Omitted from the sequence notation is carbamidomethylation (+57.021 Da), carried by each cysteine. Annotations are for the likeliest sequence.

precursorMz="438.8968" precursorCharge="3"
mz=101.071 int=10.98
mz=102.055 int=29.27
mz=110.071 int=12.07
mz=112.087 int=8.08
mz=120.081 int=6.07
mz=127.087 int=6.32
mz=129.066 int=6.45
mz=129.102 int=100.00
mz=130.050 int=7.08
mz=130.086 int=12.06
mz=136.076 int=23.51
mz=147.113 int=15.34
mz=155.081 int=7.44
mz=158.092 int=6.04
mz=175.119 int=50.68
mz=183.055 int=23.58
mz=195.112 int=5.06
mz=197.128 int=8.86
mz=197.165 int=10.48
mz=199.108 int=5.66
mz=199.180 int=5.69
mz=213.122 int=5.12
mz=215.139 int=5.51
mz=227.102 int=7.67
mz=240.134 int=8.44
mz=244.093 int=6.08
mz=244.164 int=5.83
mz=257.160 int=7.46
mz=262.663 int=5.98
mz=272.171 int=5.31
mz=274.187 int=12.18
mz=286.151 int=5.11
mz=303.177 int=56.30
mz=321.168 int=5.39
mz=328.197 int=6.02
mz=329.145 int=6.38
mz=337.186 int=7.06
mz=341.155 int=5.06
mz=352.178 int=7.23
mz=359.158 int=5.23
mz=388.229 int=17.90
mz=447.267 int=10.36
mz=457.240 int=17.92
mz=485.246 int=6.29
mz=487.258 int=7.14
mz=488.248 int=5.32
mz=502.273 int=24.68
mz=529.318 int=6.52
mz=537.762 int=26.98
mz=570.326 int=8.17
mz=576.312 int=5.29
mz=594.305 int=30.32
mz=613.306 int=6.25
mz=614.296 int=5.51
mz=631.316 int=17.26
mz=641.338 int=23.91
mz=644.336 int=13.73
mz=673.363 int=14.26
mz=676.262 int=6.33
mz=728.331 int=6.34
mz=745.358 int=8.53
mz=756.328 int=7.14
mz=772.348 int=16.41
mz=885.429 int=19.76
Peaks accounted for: Q immonium 101.071, E immonium 102.055, R-NH3 immonium 112.087, b2-H2O^2 120.081, y1-NH3 158.092, y1 175.119, b2-NH3 240.134, b2 257.160, y2 274.187, b3 328.197, internal QAE 329.145, y3 388.229, b4 457.240, y4-NH3 485.246, y4 502.273, b5 570.326, y5-H2O 613.306, y5 631.316, y6-NH3 728.331, y6 745.358
Match: KQAEINENNVR, 0.99
PTMs: none
Elemental formula: C53H91N19O20
Explained intensity: 31%
Bond coverage: 9 of 10
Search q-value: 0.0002
From protein: MAP3K12-binding inhibitory protein 1 (MBIP, Q9NS73)
Precursor neutral mass: 1313.669 Da

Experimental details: The biological material was derived from Homo sapiens. Recorded for this sample: strain: VCaP; material: prostate cancer cell line. For digestion, trypsin was used. The mass spectrometer used was Q Exactive Plus, with HCD as the fragmentation method.